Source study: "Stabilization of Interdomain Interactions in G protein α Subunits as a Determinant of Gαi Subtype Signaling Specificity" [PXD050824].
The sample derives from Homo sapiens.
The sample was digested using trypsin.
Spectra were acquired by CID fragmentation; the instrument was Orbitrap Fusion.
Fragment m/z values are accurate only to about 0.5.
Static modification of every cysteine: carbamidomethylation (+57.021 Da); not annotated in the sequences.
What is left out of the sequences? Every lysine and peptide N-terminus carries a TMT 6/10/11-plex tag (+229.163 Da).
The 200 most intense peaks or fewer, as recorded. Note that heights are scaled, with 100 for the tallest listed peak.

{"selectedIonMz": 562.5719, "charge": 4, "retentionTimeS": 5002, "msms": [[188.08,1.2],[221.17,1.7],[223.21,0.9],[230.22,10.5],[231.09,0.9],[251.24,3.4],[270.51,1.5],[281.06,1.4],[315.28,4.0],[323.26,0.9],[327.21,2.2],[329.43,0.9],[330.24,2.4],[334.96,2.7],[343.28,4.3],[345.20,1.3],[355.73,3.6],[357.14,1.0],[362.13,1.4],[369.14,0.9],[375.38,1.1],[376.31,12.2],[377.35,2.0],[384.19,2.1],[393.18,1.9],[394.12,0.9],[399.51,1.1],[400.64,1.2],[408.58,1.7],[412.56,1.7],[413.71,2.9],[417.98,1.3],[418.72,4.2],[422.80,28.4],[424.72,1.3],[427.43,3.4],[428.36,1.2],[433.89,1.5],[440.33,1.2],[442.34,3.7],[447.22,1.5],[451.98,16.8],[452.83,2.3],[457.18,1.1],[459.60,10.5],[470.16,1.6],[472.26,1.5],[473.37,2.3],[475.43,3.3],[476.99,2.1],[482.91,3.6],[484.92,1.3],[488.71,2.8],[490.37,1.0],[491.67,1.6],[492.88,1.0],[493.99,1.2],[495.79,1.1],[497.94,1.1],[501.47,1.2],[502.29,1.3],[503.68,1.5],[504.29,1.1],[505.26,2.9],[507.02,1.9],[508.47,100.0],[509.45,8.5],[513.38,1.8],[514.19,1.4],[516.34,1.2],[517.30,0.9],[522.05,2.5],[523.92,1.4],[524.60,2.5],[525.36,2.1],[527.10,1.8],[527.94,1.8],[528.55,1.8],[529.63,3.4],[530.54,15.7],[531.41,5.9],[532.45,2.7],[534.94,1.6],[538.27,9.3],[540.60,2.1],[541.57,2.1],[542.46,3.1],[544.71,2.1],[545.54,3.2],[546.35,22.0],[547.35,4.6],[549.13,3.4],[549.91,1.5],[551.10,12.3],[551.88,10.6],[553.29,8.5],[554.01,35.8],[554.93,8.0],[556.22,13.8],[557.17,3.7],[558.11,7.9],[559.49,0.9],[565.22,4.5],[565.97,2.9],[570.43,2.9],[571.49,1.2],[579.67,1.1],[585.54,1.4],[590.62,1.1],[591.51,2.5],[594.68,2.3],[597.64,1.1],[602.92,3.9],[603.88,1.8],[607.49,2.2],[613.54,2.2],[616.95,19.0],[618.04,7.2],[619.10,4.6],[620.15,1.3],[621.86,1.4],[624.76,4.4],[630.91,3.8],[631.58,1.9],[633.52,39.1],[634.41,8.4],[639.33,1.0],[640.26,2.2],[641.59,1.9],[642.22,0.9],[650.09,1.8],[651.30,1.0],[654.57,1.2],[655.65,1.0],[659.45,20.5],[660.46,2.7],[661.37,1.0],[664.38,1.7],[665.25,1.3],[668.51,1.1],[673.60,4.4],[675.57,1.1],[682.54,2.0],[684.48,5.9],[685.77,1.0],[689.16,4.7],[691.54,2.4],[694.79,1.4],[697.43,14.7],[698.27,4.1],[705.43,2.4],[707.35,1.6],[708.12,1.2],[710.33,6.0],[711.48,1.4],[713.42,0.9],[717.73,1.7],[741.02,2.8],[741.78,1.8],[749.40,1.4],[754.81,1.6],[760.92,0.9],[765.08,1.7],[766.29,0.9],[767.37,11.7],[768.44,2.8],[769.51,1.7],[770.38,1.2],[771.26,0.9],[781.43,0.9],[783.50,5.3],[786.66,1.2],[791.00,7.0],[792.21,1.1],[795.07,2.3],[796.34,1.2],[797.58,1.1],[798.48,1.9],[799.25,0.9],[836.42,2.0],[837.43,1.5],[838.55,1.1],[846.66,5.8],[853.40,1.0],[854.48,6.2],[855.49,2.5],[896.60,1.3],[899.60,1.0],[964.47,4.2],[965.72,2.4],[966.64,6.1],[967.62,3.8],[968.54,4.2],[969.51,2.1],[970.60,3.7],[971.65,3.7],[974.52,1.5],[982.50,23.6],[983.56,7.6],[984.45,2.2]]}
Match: YYPGGSQHLISRPSVK (0.99)
Modified residues: only the fixed ones | Formula: C97[13C]8H165N25[15N]2O27 | Error: +0.3 ppm | Cleavages seen: 10 of 15 | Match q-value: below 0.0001 | Source protein: Kinase D-interacting substrate of 220 kDa (KIDINS220, Q9ULH0) | Order not fixed by the main ion series: Y1-Y2, P3-G4, H8-L9, S11-R12, P13-S14
Identified fragments:
- 376.31: y1
- 377.35: y1 13C
- 422.80: y9+++
- 451.98: y6++
- 475.43: y2
- 508.47: y7++
- 530.54: b12+++
- 538.27: b2-H2O
- 556.22: b2
- 557.17: b2 13C
- 616.95: b9++
- 633.52: y9++
- 659.45: y4
- 660.46: y4 13C
- 697.43: y10++
- 710.33: b4
- 711.48: b4 13C
- 767.37: b5
- 768.44: b5 13C
- 854.48: b6
- 855.49: b6 13C
- 964.47: b7-H2O
- 982.50: b7
- 983.56: b7 13C